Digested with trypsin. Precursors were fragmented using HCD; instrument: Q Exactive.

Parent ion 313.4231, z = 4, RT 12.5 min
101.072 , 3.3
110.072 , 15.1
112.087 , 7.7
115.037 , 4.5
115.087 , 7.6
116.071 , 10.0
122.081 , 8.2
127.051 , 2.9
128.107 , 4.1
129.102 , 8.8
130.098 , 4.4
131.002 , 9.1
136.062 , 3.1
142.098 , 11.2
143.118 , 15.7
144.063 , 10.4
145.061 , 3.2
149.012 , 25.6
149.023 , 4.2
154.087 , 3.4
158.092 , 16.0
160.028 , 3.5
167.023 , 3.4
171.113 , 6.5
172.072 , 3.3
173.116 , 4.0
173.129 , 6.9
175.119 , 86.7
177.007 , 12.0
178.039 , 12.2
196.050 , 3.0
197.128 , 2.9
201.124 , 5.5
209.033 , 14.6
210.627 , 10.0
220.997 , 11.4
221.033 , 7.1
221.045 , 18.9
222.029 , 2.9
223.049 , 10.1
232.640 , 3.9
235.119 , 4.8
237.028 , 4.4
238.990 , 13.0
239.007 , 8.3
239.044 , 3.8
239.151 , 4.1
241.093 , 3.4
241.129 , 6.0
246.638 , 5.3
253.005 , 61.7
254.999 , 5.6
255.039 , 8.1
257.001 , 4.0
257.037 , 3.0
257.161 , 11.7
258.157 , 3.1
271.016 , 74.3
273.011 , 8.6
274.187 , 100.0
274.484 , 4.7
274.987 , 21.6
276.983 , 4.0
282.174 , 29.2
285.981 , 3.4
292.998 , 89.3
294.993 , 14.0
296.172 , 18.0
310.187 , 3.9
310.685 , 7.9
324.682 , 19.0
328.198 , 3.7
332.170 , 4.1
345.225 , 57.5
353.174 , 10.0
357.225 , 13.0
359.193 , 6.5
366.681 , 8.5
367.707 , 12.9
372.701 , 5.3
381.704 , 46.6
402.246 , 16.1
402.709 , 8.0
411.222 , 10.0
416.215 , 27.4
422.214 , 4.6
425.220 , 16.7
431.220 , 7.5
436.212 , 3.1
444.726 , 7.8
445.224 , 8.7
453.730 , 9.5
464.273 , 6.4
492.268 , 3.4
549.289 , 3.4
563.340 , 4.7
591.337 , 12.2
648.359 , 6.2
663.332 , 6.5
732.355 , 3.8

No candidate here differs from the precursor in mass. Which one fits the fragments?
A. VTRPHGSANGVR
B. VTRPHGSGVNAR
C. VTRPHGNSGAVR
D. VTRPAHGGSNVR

C. b and y ions matched: 8 for A, 7 for B, 14 for C and 4 for D.

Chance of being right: 99%
Annotation:
110.072	Imm-H
112.087	Imm-R-NH3
158.092	y1-NH3
173.116	y3 2+
173.129	a2
175.119	y1
201.124	b2
257.161	y2-NH3
274.187	y2
296.172	b5 2+
324.682	b6 2+
328.198	y3-NH3
345.225	y3
357.225	b3
372.701	b7-H2O 2+
381.704	b7 2+
402.246	y4
416.215	b8-H2O 2+
425.220	b8 2+
444.726	b9-H2O 2+
445.224	b9-H2O 2+ isotope
453.730	b9 2+
492.268	TRPH internal
563.340	a5
591.337	b5
648.359	b6